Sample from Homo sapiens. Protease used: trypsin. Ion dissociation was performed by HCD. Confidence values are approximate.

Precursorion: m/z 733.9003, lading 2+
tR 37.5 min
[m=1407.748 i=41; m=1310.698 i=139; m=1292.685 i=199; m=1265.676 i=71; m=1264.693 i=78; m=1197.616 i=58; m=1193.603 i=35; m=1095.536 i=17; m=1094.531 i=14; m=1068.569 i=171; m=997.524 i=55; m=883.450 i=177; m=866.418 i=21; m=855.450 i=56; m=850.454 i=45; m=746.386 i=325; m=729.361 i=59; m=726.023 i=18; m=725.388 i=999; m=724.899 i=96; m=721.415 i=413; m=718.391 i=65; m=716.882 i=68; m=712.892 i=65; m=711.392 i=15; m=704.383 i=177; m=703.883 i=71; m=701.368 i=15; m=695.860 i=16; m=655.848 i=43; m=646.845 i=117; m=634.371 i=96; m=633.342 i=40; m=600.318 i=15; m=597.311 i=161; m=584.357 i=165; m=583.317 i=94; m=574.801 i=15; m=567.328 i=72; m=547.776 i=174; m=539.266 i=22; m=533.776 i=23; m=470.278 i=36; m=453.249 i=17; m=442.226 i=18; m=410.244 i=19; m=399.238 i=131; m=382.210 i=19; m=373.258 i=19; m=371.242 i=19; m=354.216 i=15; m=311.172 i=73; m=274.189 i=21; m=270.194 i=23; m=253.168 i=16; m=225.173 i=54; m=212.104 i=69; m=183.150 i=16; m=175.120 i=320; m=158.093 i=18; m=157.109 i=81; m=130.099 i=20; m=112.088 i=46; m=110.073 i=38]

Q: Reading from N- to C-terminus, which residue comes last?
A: R, arginine.

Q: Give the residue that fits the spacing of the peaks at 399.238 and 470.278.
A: The interval measures 71.040 and matches alanine (A), residue mass 71.037.

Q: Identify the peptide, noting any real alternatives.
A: RLEAFEHPNVVR, 0.99

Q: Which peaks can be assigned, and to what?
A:
110.073	imm. H
112.088	imm. R-NH3
157.109	y1-H2O
158.093	y1-NH3
175.120	y1
212.104	int PN
253.168	b2-NH3
270.194	b2
274.189	y2
311.172	int PNV
371.242	a3
373.258	y3
382.210	b3-NH3
399.238	b3
410.244	int PNVV
442.226	b7 2+
453.249	b4-NH3
470.278	b4
539.266	b9-NH3 2+
547.776	b9 2+
567.328	y5-NH3
584.357	y5
597.311	b10 2+
600.318	b5-NH3
646.845	b11 2+
655.848	y11 2+
704.383	y6-NH3
718.391	a6
721.415	y6
724.899	precursor-H2O 2+
725.388	precursor-NH3 2+
729.361	b6-NH3
746.386	b6
850.454	y7
855.450	a7
866.418	b7-NH3
883.450	b7
997.524	y8
1068.569	y9
1094.531	b9
1095.536	b9 iso1
1193.603	b10
1197.616	y10
1264.693	a11
1292.685	b11
1310.698	y11

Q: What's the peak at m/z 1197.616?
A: Assignment for m/z 1197.616: y10, i.e. the last 10 residues (EAFEHPNVVR), charge 1+.

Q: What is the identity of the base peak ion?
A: The peak at m/z 725.388 is precursor-NH3 2+: the whole peptide after loss of ammonia.